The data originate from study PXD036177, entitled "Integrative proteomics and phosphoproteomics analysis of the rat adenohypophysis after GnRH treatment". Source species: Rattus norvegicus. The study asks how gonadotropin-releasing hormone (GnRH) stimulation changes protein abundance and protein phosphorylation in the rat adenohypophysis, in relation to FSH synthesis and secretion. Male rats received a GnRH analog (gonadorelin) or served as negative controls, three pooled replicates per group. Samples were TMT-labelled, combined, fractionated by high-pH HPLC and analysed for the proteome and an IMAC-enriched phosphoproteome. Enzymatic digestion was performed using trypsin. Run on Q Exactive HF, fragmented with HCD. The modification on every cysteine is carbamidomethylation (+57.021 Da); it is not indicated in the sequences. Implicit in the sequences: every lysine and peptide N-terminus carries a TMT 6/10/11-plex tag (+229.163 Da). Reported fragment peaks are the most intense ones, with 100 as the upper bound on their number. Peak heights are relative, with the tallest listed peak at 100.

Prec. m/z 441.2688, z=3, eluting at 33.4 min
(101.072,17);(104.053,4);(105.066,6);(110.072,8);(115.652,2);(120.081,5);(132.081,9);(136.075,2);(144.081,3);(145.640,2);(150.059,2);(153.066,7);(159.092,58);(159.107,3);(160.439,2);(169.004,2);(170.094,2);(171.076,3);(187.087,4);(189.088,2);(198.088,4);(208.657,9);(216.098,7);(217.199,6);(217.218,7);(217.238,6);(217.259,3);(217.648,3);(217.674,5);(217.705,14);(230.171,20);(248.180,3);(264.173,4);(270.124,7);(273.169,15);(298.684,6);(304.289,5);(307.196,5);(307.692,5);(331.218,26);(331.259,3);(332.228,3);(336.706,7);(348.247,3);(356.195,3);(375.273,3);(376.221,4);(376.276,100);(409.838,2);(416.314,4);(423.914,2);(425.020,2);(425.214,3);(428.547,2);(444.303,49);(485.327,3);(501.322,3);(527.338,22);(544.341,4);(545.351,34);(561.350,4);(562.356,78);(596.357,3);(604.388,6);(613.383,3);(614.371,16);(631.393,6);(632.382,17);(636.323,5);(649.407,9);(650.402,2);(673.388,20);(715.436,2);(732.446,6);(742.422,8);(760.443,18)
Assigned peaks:
y_1 376.276
y_2 562.356
b_1 331.218
b_2 444.303
b_3 545.351
b_4 632.382
b_5 760.443
y_2-H2O 544.341
y_2-NH3++ 273.169
y_3-NH3 673.388
b_3-H2O 527.338
b_4-H2O 614.371
a_4 604.388
a_5 732.446
internal TS-H2O 171.076
internal TS 189.088
internal SQ-H2O 198.088
internal SQ 216.098
imm Q 101.072
imm W 159.092
cleaved tag 230.171
Leading candidate: TITSQWK
Match confidence: 90%
Other candidates: TLTSQWK (confidence 5%)
Mass alone cannot separate the I and L versions.
PTMs: only the fixed ones
Chemical formula: C55[13C]8H102N12[15N]2O16
Calculated mass: 1320.7807 Da
Mass error: +2.9 ppm
Order not fixed by the main ion series: none